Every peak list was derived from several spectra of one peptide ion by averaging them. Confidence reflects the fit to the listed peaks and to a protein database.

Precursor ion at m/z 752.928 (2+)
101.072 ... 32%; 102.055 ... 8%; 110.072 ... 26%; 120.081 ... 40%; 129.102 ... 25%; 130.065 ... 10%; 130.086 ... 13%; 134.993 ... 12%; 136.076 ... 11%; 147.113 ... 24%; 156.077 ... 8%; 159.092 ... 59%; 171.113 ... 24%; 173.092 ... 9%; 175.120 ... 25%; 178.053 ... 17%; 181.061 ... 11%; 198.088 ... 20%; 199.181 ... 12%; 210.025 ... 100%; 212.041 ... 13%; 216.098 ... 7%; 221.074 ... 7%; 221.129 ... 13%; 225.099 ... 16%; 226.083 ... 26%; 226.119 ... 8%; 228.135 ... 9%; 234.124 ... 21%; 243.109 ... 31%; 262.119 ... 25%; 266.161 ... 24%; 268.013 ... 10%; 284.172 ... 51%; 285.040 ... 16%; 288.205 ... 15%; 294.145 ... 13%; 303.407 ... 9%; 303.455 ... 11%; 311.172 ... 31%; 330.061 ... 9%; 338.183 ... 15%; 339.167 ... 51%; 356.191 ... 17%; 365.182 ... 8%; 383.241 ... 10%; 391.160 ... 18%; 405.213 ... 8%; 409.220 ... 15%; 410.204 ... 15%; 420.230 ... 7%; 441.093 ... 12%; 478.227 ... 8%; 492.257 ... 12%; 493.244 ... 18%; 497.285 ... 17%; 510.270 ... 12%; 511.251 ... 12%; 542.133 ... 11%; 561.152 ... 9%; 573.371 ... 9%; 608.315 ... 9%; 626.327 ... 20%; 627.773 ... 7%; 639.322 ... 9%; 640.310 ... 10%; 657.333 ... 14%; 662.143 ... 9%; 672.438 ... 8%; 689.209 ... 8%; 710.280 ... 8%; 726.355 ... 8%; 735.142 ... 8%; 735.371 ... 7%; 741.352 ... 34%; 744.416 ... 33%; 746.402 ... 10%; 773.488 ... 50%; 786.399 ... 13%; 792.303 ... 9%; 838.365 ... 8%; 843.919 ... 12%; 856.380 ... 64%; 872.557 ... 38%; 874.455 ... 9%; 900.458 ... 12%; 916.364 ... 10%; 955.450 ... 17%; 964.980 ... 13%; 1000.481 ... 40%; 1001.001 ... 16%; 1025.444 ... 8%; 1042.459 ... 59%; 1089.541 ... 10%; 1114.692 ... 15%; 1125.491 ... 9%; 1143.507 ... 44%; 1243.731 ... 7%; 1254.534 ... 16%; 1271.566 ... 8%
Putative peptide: NFENKVTVTLALR [confident, 99%]
Formula: C67H113N19O20; Stretches of unproven order: N1-F2, N4-K5, T9-A11
Peak annotations: 175.120 is y1, 288.205 is y2, 573.371 is y5, 672.438 is y6, 773.488 is y7, 872.557 is y8, 1114.692 is y10, 1243.731 is y11, 262.119 is b2, 391.160 is b3, 234.124 is a2, 744.416 is p-NH3(2+), 102.055 is imm(E), 120.081 is imm(F)

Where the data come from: The sample was prepared from Escherichia coli. The experiment used HCD for fragmentation.